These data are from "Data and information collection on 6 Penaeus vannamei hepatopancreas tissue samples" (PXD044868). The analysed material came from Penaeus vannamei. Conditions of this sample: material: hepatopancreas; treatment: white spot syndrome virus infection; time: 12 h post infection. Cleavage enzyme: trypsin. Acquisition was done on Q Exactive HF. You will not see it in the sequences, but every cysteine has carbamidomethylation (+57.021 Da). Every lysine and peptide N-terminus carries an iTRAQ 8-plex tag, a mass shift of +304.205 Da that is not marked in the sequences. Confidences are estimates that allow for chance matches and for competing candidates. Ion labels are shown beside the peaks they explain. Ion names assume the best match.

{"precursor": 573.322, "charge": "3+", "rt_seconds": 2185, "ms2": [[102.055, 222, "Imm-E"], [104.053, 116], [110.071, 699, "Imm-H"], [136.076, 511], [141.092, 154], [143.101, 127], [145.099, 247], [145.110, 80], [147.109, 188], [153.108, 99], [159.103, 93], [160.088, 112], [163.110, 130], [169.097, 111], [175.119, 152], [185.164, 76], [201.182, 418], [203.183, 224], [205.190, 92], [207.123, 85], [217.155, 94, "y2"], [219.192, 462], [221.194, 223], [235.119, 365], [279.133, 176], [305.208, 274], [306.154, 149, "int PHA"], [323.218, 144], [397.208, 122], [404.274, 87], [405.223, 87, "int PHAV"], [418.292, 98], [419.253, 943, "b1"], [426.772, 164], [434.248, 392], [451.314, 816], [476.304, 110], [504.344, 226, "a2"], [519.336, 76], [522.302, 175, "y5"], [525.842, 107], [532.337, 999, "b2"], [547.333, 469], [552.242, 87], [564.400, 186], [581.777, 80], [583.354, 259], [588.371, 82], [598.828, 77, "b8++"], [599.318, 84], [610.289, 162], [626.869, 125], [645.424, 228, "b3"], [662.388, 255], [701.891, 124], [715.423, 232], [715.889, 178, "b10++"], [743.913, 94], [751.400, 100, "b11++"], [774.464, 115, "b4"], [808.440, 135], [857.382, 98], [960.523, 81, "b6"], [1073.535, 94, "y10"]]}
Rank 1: NLIEEGVHPHAVV (confidence 0.99)
PTMs: only the fixed ones; Calculated monoisotopic mass: 1716.9466 Da; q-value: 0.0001; Source protein: T-complex protein 1 subunit eta (C7M84_008761, A0A3R7QAG0); Residues: 57-69; Residues whose order the peaks leave open: E5-G6, V7-H8, P9-H10